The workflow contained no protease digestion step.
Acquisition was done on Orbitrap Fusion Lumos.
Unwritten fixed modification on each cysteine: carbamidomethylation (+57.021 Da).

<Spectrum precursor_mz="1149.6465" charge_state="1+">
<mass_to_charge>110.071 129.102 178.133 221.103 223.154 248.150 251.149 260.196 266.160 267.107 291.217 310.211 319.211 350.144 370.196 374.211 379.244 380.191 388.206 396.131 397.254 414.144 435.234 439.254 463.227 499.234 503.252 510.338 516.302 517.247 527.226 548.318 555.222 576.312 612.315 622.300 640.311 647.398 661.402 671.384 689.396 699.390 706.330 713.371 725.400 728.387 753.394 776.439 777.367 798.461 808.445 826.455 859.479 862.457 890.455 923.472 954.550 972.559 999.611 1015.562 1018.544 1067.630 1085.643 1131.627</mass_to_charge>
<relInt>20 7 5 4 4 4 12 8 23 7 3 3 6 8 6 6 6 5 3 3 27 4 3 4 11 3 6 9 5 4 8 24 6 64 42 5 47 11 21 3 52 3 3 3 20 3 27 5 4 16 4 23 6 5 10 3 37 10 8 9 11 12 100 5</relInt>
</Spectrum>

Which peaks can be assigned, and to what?
260.196 y(2) +KL, 397.254 y(3) +H, 510.338 y(4) +I, 647.398 y(5) +H, 776.439 y(6) +E, 923.472 y(7) +M[Oxidation], 374.211 b(3) +ILM[Oxidation], 503.252 b(4) +E, 640.311 b(5) +H, 753.394 b(6) +I, 890.455 b(7) +H, 1018.544 b(8) +K, 379.244 y(3)-H2O, 859.479 y(7)-CH4SO, 972.559 y(8)-CH4SO, 310.211 b(3)-CH4SO, 439.254 b(4)-CH4SO, 576.312 b(5)-CH4SO, 622.300 b(5)-H2O, 689.396 b(6)-CH4SO, 826.455 b(7)-CH4SO, 954.550 b(8)-CH4SO, 612.315 a(5), 725.400 a(6), 862.457 a(7), 1085.643 parent-CH4SO, 1131.627 parent-H2O, 380.191 int EHI, 388.206 int HIH, 396.131 int M[Oxidation]EH-H2O, 414.144 int M[Oxidation]EH, 516.302 int HIHK, 517.247 int EHIH, 527.226 int LM[Oxidation]EH, 110.071 imm H

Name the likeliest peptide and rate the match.
ILM[Oxidation]EHIHKL [99%]

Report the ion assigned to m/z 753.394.
m/z: 753.394 | Ion: b(6) | Description: the first 6 residues (ILMEHI), charge 1+

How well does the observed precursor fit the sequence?
Calculated m/z: 1149.6449; error: +1.4 ppm.

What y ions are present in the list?
y2, y3, y4, y5, y6 and y7.